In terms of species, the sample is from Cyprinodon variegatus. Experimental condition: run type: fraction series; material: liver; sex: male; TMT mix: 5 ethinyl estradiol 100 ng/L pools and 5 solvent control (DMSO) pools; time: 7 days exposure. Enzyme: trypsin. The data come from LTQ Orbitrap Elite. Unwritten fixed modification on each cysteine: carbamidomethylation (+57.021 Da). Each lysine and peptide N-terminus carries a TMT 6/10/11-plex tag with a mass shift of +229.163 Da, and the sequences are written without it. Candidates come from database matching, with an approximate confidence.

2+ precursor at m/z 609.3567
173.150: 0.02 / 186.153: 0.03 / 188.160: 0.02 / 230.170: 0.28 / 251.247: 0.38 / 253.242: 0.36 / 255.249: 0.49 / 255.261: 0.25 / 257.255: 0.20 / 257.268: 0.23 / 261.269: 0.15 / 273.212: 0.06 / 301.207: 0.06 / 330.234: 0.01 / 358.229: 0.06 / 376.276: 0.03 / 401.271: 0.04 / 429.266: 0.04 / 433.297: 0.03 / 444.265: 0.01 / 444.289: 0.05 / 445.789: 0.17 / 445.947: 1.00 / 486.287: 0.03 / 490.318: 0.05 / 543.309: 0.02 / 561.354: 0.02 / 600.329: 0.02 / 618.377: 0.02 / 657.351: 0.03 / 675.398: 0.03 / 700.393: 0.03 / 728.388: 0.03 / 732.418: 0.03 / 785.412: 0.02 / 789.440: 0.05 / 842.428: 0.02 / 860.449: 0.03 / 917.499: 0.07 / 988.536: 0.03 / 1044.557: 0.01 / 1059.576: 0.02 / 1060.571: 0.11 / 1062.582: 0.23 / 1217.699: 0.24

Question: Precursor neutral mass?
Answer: Computed: 1216.699 Da. Method: (m/z − 1.00728) × 2.

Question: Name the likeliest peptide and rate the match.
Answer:
1. AGAGGGGAGGK (99%)

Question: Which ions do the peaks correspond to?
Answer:
376.276  y1
433.297  y2
490.318  y3
561.354  y4
618.377  y5
675.398  y6
732.418  y7
789.440  y8
917.499  y10
301.207  b1
358.229  b2
429.266  b3
486.287  b4
543.309  b5
600.329  b6
657.351  b7
728.388  b8
785.412  b9
842.428  b10
273.212  a1
330.234  a2
401.271  a3
700.393  a8
1217.699  parent
230.170  whole tag